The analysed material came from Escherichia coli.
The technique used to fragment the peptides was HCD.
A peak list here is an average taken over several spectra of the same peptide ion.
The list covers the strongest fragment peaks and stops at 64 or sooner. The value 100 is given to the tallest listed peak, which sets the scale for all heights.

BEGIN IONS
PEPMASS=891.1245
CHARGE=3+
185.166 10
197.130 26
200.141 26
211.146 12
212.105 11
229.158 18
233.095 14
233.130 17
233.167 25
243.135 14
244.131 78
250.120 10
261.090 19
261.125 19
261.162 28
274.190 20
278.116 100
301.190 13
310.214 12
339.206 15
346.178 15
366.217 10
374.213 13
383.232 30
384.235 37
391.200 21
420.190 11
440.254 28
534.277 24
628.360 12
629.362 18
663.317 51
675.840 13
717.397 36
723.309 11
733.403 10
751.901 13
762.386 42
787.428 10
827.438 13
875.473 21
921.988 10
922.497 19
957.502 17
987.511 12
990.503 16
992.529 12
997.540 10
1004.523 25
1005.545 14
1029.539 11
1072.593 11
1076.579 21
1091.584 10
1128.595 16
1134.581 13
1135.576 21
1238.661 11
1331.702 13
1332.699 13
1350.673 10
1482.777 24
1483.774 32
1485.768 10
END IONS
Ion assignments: 250.120: a2, 261.090: b2-NH3, 278.116: b2, 310.214: int. PVI, 391.200: b3, 420.190: y3-H2O, 762.386: y12-H2O 2+, 787.428: y6, 921.988: y15 2+, 922.497: y15 2+ iso1, 997.540: y8, 1076.579: y18 2+, 1128.595: y9
Match: YNIEPVITLSHFEMPLHLVQQY
Confidence: 90%
Mods: none | Molecular formula: C125H187N29O34S | Monoisotopic mass: 2670.3516 Da | Explained intensity: 24% | Bonds covered: 7 of 21